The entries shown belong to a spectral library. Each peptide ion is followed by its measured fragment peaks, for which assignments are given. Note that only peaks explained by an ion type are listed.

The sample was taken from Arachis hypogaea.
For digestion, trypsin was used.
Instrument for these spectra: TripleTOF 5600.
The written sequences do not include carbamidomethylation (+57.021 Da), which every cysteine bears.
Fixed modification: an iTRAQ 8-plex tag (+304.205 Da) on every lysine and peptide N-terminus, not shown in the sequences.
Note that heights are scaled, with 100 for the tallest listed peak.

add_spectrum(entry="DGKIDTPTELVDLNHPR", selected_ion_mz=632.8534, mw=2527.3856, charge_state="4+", ions=[(110.07, 57, "imm(H)"), (175.12, 38, "y1"), (255.15, 20, "y2-NH3"), (272.17, 88, "y2"), (305.21, 41, "tag ion"), (392.21, 18, "y3-NH3"), (409.23, 36, "y3"), (420.24, 71, "b1"), (477.26, 16, "b2"), (511.82, 32, "b4++"), (523.28, 39, "y4"), (636.35, 27, "y5"), (718.91, 15, "b8++"), (751.38, 100, "y6"), (850.45, 45, "y7"), (909.57, 72, "b3"), (963.54, 17, "y8"), (1137.67, 94, "b5"), (1220.70, 30, "b6-H2O"), (1238.71, 58, "b6"), (1264.70, 20, "parent++"), (1418.82, 38, "b8-H2O"), (1565.88, 50, "b9")])
How sure: very strong, 99%

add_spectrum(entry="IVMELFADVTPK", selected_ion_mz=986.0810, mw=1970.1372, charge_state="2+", ions=[(360.16, 22, "int. VME"), (418.29, 79, "b1"), (451.31, 49, "y1"), (517.36, 39, "b2"), (548.37, 100, "y2"), (648.40, 60, "b3"), (748.48, 22, "y4"), (777.46, 57, "b4"), (1081.63, 24, "y7"), (1108.62, 29, "b7"), (1223.67, 53, "b8"), (1423.78, 37, "b10"), (1454.76, 22, "y10")])
How sure: very strong, 99%

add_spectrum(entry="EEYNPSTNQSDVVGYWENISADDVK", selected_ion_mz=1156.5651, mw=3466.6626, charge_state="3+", ions=[(136.08, 16, "imm(Y)"), (159.09, 17, "imm(W)"), (216.10, 11, "int. TN"), (305.21, 15, "tag ion"), (430.17, 11, "int. WEN"), (434.25, 27, "b1"), (451.32, 55, "y1"), (550.38, 41, "y2"), (563.29, 38, "b2"), (665.40, 16, "y3"), (698.37, 12, "a3"), (726.36, 18, "b3"), (780.43, 16, "y4"), (812.40, 26, "a4"), (822.39, 10, "b4-H2O"), (840.41, 100, "b4"), (851.46, 12, "y5"), (937.45, 11, "b5"), (938.50, 29, "y6"), (1007.47, 10, "b6-NH3"), (1107.53, 13, "b7-H2O"), (1125.53, 19, "b7"), (1239.58, 19, "b8"), (1367.65, 10, "b9")])
How sure: very strong, 99%